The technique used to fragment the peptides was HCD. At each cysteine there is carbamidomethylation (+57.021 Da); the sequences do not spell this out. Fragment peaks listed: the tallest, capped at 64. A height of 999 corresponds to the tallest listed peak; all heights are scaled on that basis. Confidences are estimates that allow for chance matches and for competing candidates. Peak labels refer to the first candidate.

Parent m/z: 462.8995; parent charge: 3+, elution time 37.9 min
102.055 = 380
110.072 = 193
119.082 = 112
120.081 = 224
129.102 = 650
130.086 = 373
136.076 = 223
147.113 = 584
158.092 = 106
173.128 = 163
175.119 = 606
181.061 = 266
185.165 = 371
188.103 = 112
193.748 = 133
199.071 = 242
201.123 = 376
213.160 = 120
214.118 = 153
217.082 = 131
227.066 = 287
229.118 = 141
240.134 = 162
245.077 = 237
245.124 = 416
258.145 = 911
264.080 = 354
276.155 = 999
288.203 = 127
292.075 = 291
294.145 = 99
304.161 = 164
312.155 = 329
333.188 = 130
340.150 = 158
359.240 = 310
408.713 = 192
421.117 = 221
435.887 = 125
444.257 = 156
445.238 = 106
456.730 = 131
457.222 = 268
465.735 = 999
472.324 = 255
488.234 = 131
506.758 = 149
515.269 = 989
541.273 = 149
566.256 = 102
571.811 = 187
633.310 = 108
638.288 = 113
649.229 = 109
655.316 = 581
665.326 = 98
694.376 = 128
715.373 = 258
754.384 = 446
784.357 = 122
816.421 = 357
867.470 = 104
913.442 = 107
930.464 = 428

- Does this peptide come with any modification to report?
  The answer is no.

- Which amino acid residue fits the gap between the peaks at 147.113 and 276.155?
  Observed 129.042, residue mass 129.043, matched to glutamate (E).

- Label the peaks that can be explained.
  102.055 (a1), 129.102 (y1-H2O), 130.086 (y1-NH3), 147.113 (y1), 185.165 (int. IV-CO), 201.123 (int. DI-CO), 213.160 (int. IV), 214.118 (int. VN), 217.082 (a2), 227.066 (b2-H2O), 229.118 (int. DI), 245.077 (b2), 258.145 (y2-H2O), 276.155 (y2), 340.150 (b3-H2O), 408.713 (y7++), 456.730 (y8-H2O++), 465.735 (y8++), 488.234 (y4), 506.758 (y9-NH3++), 515.269 (y9++), 571.811 (y10++), 715.373 (y6), 816.421 (y7), 913.442 (y8-NH3), 930.464 (y8)

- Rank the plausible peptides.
  EDIVNTARPDEK
Confidence in the match: 0.99
Runners-up: nothing close

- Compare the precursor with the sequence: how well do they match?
  Calc. m/z 462.9002, error -1.4 ppm.